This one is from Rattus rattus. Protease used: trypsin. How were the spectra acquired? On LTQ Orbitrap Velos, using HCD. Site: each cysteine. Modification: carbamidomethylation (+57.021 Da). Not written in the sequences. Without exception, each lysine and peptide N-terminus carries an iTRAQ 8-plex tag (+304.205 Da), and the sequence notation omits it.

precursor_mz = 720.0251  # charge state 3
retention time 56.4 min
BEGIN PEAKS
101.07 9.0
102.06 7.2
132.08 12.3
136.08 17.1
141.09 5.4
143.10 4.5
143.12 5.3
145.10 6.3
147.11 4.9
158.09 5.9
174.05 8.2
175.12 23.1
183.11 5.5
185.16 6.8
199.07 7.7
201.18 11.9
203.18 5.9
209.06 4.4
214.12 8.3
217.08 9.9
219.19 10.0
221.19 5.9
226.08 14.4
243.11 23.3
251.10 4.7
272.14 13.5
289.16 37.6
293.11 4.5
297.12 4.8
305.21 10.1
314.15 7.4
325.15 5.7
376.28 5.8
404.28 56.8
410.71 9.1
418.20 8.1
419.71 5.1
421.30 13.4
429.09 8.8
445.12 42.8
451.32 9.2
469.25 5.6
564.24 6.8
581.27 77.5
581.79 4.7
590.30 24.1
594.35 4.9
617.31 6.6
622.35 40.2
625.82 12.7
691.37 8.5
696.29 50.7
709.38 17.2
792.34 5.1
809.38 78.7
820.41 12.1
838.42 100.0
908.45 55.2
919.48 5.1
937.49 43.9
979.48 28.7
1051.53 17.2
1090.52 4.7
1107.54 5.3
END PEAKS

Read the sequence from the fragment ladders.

The precursor appears at m/z 720.0251 with charge 3+; its neutral mass is 2157.053 Da.

Beginning at water plus a proton (19.018), read the y ions from the C-terminus:
y1 175.12: +156.10 = R
y2 289.16: +114.04 = N
y3 418.20: +129.04 = E
y4 581.27: +163.07 = Y
y5 696.29: +115.02 = D
y6 809.38: +113.09 = L/I
y7 908.45: +99.07 = V
y8 979.48: +71.03 = A
y9 1107.54: +128.06 = Q
Mass difference, last y ion to MH+: 1050.52 = an unassigned stretch

The b-ion series, read from the N-terminus, with a start of 1.007 (one proton):
b1 404.28: +403.27 = V with the terminal +304.21
b 622.35: +218.07 = a mass that would fit A + M(+15.99), or M + S
b 709.38: +87.03 = S
b 838.42: +129.04 = E
b 937.49: +99.07 = V
b 1051.53: +114.04 = N

Reading, N- to C-terminus: V[gap 218.07]SEVNQAVLDYENR (unresolved stretches are given as masses). L is written for L/I.

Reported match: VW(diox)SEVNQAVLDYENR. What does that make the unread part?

218.07 Da is W(diox), whose residues add up to 218.069.
Whole peptide: calculated 2157.065 Da, measured 2157.053.

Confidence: 0.90
Peak identities: 101.07 immonium Q, 102.06 immonium E, 136.08 immonium Y, 158.09 y1-NH3, 175.12 y1, 199.07 SE-H2O internal, 214.12 VN internal, 217.08 SE internal, 243.11 NQ internal, 272.14 y2-NH3, 289.16 y2, 293.11 YE internal, 305.21 whole tag, 314.15 NQA internal, 376.28 a1, 404.28 b1, 418.20 y3, 564.24 y4-NH3, 581.27 y4, 594.35 a2, 622.35 b2, 691.37 b3-H2O, 696.29 y5, 709.38 b3, 809.38 y6, 820.41 b4-H2O, 838.42 b4, 908.45 y7, 919.48 b5-H2O, 937.49 b5, 979.48 y8, 1051.53 b6, 1090.52 y9-NH3, 1107.54 y9